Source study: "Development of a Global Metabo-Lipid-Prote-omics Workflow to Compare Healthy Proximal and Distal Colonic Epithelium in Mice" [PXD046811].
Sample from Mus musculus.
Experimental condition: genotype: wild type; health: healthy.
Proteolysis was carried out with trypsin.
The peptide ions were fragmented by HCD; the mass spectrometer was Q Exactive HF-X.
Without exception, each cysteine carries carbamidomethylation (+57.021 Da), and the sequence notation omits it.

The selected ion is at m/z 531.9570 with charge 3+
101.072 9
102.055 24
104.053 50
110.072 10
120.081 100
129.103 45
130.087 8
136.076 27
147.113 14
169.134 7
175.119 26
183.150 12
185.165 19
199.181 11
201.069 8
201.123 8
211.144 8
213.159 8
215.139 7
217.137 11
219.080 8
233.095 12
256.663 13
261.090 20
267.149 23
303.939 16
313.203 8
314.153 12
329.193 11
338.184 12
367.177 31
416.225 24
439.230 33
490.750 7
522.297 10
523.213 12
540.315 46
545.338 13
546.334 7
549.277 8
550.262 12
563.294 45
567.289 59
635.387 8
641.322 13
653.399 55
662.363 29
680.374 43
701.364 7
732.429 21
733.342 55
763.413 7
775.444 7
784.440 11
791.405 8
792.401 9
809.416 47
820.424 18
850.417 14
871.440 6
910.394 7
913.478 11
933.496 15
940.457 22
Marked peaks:
y1 +R: 175.119
y2 +Y: 338.184
y3 +T: 439.230
y4 +Q: 567.289
y5 +L: 680.374
y6 +E: 809.416
y7 +M: 940.457
b6: 540.315
b7 +L: 653.399
b8 +M: 784.440
b9 +E: 913.478
y4-H2O: 549.277
y4-NH3: 550.262
y5-H2O: 662.363
y6-H2O: 791.405
b7-H2O: 635.387
b13-NH3 2+: 701.364
int. PI-CO: 183.150
int. PI: 211.144
int. ME-CO: 233.095
int. ME: 261.090
immonium Q: 101.072
immonium E: 102.055
immonium M: 104.053
immonium Y: 136.076
Peptide: SGKGPILMELQTYR as its M+1 isotope (0.90)
Mods: none
Molecular formula: C70H117N19O21S
Matched intensity: 47%
Backbone bonds with an ion: 8 of 13
Order taken from the database: S1-I6